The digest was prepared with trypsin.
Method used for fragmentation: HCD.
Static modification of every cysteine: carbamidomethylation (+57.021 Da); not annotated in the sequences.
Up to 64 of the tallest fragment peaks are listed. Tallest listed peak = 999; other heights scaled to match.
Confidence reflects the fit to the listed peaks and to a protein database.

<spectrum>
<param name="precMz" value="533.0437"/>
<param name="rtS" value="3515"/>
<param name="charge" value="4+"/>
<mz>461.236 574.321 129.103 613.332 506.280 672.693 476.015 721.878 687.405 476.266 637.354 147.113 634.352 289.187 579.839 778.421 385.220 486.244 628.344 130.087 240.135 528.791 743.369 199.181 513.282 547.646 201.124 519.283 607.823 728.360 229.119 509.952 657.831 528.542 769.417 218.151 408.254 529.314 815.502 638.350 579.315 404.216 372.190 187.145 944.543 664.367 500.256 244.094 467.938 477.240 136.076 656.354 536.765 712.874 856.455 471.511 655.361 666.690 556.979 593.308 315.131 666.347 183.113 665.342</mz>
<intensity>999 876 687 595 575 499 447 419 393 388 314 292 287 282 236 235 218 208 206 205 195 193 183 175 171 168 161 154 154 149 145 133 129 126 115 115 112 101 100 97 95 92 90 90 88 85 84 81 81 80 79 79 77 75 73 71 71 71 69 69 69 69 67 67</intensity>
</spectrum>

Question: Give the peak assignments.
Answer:
147.11	y1 +K
637.35	y10^2
467.94	y11^3 +K
506.28	y12^3 +D
634.35	y15^3 +LRD
672.69	y16^3 +D
229.12	b2 +LD
613.33	b5 +LRD
728.36	b6 +D
856.46	b7 +K
486.24	b8^2 +D
536.77	b9^2 +T
593.31	b10^2 +I
657.83	b11^2 +E
129.10	y1-H2O
130.09	y1-NH3
529.31	y4-NH3
477.24	b8-H2O^2
201.12	a2
528.54	p-H2O^4
528.79	p-NH3^4
385.22	internal DLR

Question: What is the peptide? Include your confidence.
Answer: LDLRDDKDTIERLRDKK
Conf.: 90%

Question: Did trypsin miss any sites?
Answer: 5 skipped, after R4, K7, R12, R14 and K16.

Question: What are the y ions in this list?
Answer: y1, y10, y11, y12, y15 and y16.

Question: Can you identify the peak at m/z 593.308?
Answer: Ion b10^2 is the peak at m/z 593.308: the first 10 residues (LDLRDDKDTI), charge 2+.